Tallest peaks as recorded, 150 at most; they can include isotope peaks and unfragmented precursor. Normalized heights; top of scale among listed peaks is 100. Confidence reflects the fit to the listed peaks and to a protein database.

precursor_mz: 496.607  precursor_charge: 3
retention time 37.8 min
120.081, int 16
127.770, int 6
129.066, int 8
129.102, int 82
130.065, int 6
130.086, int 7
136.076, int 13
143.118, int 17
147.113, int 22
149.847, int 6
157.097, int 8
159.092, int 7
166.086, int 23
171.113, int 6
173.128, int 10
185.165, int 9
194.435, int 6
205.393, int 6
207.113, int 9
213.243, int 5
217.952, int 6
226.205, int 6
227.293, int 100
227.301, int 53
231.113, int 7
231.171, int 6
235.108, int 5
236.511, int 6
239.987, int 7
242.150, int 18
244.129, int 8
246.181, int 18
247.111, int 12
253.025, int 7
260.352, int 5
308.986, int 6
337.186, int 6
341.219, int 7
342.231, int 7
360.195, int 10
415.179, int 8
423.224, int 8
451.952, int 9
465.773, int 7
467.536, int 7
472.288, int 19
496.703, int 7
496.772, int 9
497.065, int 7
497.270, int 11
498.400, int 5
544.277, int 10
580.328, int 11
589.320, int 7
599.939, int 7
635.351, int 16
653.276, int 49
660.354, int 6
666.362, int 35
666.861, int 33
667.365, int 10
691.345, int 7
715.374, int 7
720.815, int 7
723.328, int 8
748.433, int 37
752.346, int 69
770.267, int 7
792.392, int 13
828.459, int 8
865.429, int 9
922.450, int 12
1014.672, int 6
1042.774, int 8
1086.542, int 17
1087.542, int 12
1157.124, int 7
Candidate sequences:
1. GVSIRSDIAIDDVK [0.99]
Mods: none | Chemical formula: C63H110N18O23 | Matched intensity: 24% | Observed mass: 1486.799 Da | Order taken from the database: G1-V2, I4-D7, I10-D12
Fragment assignments:
129.10  a2
130.09  y1-NH3
147.11  y1
157.10  b2
244.13  b3
246.18  y2
415.18  internal AIDD
589.32  y5
660.35  y6
666.36  y12++
666.86  y12++ 13C
667.37  y12++ 13C2
715.37  b7
828.46  b8
Likely also present: AGLVDDFEK [z=2] - b2 129.07, b3 242.15, b4 341.22, y3 423.22, y5 653.28, y6 752.35, y7 865.43, y8 922.45

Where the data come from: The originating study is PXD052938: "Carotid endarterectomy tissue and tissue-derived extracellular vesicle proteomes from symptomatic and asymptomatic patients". Organism: Homo sapiens. Digestion: trypsin. Note that the data were acquired on Orbitrap Exploris 480 with HCD fragmentation.